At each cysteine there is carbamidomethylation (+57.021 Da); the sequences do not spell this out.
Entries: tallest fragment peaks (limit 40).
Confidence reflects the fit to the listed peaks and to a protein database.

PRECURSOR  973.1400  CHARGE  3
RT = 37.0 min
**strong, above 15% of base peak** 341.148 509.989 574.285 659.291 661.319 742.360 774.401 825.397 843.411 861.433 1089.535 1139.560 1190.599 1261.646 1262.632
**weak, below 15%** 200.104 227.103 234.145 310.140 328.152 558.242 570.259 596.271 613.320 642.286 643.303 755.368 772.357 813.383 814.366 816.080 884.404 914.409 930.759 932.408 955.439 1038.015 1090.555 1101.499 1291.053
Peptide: LAPETTETPAGASETAQATDLSLSPGGESK selected as M+1
How sure: highly likely, 90%
Mods: none; Chemical formula: C121H198N32O51; Calculated mass: 2915.3884 Da; Backbone bonds with an ion: 11 of 29; From protein: Proline-rich transmembrane protein 2 (PRRT2, Q7Z6L0); Residues: 67-96; Stretches of unproven order: L1-T6, P9-A12, S13-A18, D20-L21, P25-E28, S29-K30
Matched peaks: [(200.104, "internal AQ"), (227.103, "internal PE"), (234.145, "y2+"), (310.140, "internal PET-H2O"), (328.152, "internal PET"), (341.148, "internal PGGE"), (558.242, "internal PETTE"), (574.285, "y6+"), (613.320, "b6+"), (643.303, "y7-H2O+"), (659.291, "internal PETTET"), (661.319, "y7+"), (742.360, "b7+"), (774.401, "y8+"), (825.397, "b8-H2O+"), (843.411, "b8+"), (861.433, "y9+"), (1089.535, "y11+"), (1139.560, "b12+"), (1190.599, "y12+")]

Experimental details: Source organism: Homo sapiens. Which fragmentation method? HCD.